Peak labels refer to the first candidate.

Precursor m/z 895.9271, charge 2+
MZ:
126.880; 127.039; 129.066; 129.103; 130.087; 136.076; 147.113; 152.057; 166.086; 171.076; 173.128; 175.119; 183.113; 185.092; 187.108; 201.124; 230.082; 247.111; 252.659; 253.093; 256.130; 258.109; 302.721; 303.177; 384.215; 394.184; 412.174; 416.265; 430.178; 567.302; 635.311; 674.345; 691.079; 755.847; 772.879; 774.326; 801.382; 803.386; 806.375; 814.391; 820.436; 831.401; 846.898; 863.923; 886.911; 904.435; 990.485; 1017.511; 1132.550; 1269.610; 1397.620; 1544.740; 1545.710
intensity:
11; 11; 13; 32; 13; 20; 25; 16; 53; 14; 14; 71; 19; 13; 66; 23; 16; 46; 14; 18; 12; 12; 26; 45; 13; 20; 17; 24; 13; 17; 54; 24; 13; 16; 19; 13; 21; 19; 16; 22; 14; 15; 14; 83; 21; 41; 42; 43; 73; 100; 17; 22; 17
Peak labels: 175.119 (y1+), 303.177 (y2+), 416.265 (y3+), 674.345 (y5+), 803.386 (y6+), 904.435 (y7+), 1017.511 (y8+), 1132.550 (y9+), 1269.610 (y10+), 635.311 (y10++), 1544.740 (y12+), 772.879 (y12++), 247.111 (b2+), 394.184 (b3+), 774.326 (b6+), 183.113 (b2-CH4SO+), 863.923 (parent-CH4SO++), 886.911 (parent-H2O++), 253.093 (int(HD))
Peptide call: VM(+15.99)FQHDLTEEEIQR (99%)
PTMs: oxidation on M2 | Formula: C76H119N21O27S | Calculated monoisotopic mass: 1789.8305 Da | Explained intensity: 53% | Bond coverage: 11 of 13 | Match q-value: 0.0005 | From protein: Serine palmitoyltransferase 1 (sptl-1, P91079) | Protein positions: 433-446

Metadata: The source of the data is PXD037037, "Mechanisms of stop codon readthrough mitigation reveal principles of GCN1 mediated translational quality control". The study covers Caenorhabditis elegans and Homo sapiens. Protein digestion was performed with trypsin. Acquisition: HCD on Q Exactive HF.